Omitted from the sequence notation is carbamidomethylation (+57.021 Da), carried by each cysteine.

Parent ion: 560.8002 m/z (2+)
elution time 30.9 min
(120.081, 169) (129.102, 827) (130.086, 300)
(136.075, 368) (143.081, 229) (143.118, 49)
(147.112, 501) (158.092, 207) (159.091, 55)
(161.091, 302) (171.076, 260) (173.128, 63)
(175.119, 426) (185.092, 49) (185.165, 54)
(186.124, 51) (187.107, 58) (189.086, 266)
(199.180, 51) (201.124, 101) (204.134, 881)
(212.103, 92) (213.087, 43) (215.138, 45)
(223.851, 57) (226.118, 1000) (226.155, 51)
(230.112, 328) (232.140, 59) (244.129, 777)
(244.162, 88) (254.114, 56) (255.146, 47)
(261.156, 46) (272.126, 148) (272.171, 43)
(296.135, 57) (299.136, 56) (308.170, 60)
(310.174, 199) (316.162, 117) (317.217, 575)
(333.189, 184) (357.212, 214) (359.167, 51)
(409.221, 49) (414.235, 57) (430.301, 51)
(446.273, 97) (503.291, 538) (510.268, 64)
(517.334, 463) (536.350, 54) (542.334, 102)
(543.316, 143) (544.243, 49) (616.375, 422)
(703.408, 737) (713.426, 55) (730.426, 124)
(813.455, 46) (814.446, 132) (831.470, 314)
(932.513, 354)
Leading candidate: TSTQSLGLTGR [near certain]
Precursor error: -2.3 ppm | Bond coverage: 9 of 10 | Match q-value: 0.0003 | Species: Mus musculus | Stretches of unproven order: T1-S2
Annotation: 158.09 [y1-NH3] | 161.09 [a2] | 171.08 [b2-H2O] | 175.12 [y1] | 189.09 [b2] | 232.14 [y2] | 272.13 [b3-H2O] | 316.16 [y3-NH3] | 333.19 [y3] | 446.27 [y4] | 503.29 [y5] | 616.38 [y6] | 703.41 [y7] | 813.46 [y8-H2O] | 814.45 [y8-NH3] | 831.47 [y8] | 932.51 [y9]

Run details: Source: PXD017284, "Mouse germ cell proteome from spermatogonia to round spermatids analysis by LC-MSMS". The sample is from Mus musculus. Conditions of this sample: material: male germ cells; fraction: fraction 3. For digestion, trypsin was used. These are HCD spectra acquired on Q Exactive HF.